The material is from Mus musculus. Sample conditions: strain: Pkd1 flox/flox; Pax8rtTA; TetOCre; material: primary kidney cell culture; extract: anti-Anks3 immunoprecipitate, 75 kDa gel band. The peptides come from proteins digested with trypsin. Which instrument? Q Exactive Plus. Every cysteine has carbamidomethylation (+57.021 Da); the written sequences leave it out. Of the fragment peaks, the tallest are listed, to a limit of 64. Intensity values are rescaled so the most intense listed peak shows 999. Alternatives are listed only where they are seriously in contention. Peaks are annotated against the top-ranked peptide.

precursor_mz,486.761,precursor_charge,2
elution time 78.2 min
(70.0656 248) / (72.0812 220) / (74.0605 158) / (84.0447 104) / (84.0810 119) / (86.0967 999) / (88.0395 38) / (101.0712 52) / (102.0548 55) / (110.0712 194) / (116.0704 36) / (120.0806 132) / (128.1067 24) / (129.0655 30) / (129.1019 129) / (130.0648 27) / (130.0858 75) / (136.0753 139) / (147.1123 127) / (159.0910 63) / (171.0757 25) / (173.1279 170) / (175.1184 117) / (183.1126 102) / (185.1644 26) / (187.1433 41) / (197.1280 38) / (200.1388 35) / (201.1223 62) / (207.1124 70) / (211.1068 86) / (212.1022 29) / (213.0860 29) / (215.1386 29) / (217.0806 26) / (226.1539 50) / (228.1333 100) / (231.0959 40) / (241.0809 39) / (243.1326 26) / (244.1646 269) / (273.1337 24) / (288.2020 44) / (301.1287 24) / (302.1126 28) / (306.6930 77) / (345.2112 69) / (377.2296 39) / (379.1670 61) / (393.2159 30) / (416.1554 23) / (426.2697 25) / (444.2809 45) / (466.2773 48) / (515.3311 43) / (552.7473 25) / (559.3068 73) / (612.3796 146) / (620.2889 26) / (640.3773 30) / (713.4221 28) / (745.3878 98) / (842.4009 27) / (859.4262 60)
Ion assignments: 147.11 -> y1, 244.16 -> y2, 345.21 -> y3, 444.28 -> y4, 559.31 -> y5, 745.39 -> y6, 859.43 -> y7, 228.13 -> b2, 129.10 -> y1-H2O, 130.09 -> y1-NH3, 226.15 -> y2-H2O, 426.27 -> y4-H2O, 842.40 -> y7-NH3, 211.11 -> b2-NH3, 200.14 -> a2, 173.13 -> internal VT-CO, 183.11 -> internal VT-H2O, 201.12 -> internal VT, 273.13 -> internal NW-CO, 301.13 -> internal NW, 302.11 -> internal WD, 416.16 -> internal NWD, 70.07 -> imm(P), 72.08 -> imm(V), 74.06 -> imm(T), 84.08 -> imm(K-NH3), 86.10 -> imm(L/I), 88.04 -> imm(D), 159.09 -> imm(W)
ID: LNWDVTPK (99%)
Modifications: none; Chemical formula: C45H69N11O13; Calculated monoisotopic mass: 971.5076 Da; Share of listed intensity explained: 65%; Backbone bonds with an ion: 7 of 7; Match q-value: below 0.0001; Protein: Little elongation complex subunit 2 (Ice2, Q3UZ18); Organism: Mus musculus; Residues the ladder does not order: none